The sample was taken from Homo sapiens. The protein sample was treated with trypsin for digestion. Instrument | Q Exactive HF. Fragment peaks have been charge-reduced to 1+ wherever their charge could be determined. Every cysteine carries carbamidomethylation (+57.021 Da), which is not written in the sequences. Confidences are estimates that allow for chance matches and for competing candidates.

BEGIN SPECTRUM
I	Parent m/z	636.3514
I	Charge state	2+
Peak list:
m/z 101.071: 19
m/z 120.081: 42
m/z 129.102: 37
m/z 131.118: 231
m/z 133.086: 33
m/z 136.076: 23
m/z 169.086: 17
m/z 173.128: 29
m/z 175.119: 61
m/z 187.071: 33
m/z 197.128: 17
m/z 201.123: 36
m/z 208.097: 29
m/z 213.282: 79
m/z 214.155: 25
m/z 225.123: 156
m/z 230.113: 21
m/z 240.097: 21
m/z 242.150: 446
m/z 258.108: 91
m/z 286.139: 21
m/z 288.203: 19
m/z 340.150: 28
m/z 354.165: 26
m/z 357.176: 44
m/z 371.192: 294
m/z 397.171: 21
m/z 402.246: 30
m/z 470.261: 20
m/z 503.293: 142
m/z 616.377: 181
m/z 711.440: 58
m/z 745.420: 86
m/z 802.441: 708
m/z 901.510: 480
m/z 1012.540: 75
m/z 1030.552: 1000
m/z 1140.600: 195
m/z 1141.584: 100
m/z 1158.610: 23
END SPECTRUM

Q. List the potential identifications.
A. IQEVGEITNLR
ID confidence: almost certain
Next best: none close

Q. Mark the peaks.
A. [(101.07, "imm. Q"), (175.12, "y(1)"), (187.07, "int(GE)"), (214.16, "a(2)"), (225.12, "b(2)-NH3"), (230.11, "int(QE-CO)"), (240.10, "int(QE-H2O)"), (242.15, "b(2)"), (258.11, "int(QE)"), (286.14, "int(EVG)"), (288.20, "y(2)"), (354.17, "b(3)-NH3"), (357.18, "int(QEV)"), (371.19, "b(3)"), (402.25, "y(3)"), (470.26, "b(4)"), (503.29, "y(4)"), (616.38, "y(5)"), (745.42, "y(6)"), (802.44, "y(7)"), (901.51, "y(8)"), (1012.54, "y(9)-H2O"), (1030.55, "y(9)"), (1140.60, "y(10)-H2O"), (1141.58, "y(10)-NH3"), (1158.61, "y(10)")]

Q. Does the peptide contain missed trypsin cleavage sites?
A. None were missed.

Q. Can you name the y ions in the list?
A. y1, y2, y3, y4, y5, y6, y7, y8, y9 and y10.

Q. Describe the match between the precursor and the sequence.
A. The expected m/z is 636.3513, making the error +0.1 ppm.

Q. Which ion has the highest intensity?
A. That's y(9) at m/z 1030.552, in other words the last 9 residues (EVGEITNLR), charge 1+.